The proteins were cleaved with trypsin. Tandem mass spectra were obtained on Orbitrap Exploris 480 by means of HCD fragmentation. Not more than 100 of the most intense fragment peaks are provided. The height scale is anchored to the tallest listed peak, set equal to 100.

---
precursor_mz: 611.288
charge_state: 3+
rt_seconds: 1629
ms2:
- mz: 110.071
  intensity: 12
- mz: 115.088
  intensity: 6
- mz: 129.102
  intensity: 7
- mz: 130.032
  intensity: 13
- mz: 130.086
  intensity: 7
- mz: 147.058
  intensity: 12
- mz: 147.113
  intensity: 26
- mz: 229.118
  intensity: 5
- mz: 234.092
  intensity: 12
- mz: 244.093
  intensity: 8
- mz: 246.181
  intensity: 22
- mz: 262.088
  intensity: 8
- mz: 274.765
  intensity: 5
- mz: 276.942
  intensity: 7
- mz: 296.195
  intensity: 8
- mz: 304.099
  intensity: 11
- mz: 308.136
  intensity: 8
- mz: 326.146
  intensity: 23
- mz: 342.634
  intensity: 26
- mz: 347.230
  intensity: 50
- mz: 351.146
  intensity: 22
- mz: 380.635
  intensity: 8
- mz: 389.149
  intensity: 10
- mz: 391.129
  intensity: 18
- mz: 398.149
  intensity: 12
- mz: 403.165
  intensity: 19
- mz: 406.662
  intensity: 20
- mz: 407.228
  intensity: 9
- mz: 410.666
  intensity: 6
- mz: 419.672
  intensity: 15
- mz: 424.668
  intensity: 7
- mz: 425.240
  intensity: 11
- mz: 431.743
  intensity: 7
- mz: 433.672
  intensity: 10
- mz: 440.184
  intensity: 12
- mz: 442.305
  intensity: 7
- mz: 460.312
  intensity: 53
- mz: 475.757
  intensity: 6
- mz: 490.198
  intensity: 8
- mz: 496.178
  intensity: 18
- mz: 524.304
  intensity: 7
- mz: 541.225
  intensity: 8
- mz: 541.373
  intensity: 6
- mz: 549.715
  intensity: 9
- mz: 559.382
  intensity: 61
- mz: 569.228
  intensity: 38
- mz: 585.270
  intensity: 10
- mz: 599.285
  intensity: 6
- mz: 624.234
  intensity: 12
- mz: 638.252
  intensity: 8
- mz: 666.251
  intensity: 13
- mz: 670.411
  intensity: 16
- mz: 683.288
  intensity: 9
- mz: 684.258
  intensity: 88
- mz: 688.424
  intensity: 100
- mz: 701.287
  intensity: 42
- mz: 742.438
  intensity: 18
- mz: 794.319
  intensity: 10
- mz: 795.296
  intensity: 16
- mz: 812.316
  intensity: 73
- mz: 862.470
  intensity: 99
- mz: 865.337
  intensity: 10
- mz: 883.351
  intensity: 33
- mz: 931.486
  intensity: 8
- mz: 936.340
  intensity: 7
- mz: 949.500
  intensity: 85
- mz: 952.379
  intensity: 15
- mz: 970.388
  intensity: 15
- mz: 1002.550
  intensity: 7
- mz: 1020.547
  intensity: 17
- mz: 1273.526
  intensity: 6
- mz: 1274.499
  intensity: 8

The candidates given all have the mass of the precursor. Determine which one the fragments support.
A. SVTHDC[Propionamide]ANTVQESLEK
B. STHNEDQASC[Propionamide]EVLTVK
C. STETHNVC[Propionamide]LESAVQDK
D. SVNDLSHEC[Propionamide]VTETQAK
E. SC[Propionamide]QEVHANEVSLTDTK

The answer is B.

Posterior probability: 0.90
Fragment assignments: {"147.113": "y1", "246.181": "y2", "347.230": "y3", "460.312": "y4", "559.382": "y5", "688.424": "y6", "862.470": "y7", "431.743": "y7++", "949.500": "y8", "1020.547": "y9", "326.146": "b3", "440.184": "b4", "569.228": "b5", "684.258": "b6", "342.634": "b6++", "812.316": "b7", "406.662": "b7++", "883.351": "b8", "970.388": "b9", "129.102": "y1-H2O", "130.086": "y1-NH3", "442.305": "y4-H2O", "541.373": "y5-H2O", "670.411": "y6-H2O", "931.486": "y8-H2O", "308.136": "b3-H2O", "666.251": "b6-H2O", "795.296": "b7-NH3", "398.149": "b7-NH3++", "865.337": "b8-H2O", "433.672": "b8-NH3++", "952.379": "b9-H2O", "229.118": "internal-EV", "234.092": "internal-SC[Propionamide]-CO", "244.093": "internal-NE", "262.088": "internal-SC[Propionamide]", "391.129": "internal-SC[Propionamide]E", "403.165": "internal-C[Propionamide]EV", "490.198": "internal-SC[Propionamide]EV", "496.178": "internal-HNED", "110.071": "Imm-H"}